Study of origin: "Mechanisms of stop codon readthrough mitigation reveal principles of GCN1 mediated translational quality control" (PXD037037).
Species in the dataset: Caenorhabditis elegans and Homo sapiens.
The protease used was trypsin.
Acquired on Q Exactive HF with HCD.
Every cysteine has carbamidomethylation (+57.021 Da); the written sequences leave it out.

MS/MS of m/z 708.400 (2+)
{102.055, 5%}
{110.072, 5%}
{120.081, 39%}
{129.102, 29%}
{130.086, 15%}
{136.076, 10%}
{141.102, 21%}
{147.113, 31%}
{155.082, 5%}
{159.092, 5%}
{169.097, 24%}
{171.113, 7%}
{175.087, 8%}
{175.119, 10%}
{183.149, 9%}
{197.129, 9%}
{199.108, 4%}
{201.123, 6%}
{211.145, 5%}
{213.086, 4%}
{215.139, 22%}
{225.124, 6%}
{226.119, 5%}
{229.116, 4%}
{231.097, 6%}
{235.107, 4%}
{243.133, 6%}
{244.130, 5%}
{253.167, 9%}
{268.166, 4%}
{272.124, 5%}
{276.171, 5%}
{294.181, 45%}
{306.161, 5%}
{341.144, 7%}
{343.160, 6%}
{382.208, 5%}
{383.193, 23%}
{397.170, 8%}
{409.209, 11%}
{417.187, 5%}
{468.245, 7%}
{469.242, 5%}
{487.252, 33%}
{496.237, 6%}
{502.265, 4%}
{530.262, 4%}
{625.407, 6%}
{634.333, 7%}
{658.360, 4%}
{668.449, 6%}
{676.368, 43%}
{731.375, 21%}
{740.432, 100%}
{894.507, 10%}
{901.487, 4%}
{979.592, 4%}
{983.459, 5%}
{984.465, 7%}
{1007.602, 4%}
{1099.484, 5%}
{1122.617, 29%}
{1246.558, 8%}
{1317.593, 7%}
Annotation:
| m/z | ion |
|---|---|
| 147.113 | y1 |
| 294.181 | y2 |
| 409.209 | y3 |
| 676.368 | y6 |
| 625.407 | b5 |
| 740.432 | b6 |
| 894.507 | b8 |
| 1122.617 | b10 |
| 129.102 | y1-18 |
| 130.086 | y1-17 |
| 276.171 | y2-18 |
| 658.360 | y6-18 |
| 253.167 | b2-17 |
| 382.208 | b3-17 |
| 155.082 | internal-PG |
| 171.113 | internal-GL |
| 201.123 | internal-LD-28 |
| 213.086 | internal-DP |
| 215.139 | internal-EL-28 |
| 225.124 | internal-EL-18 |
| 229.116 | internal-LD |
| 243.133 | internal-EL |
| 268.166 | internal-PGL |
| 383.193 | internal-LDPG |
| 530.262 | internal-PGLDF |
| 102.055 | imm(E) |
| 120.081 | imm(F) |
Sequence: IRELLDPGLDFK - secure
Mods: none
Explained intensity: 62%
Backbone bonds with an ion: 6 of 11
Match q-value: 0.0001
Organism: Caenorhabditis elegans
Neutral mass: 1414.785 Da
Order not shown by the fragments: I1-L5, P7-G8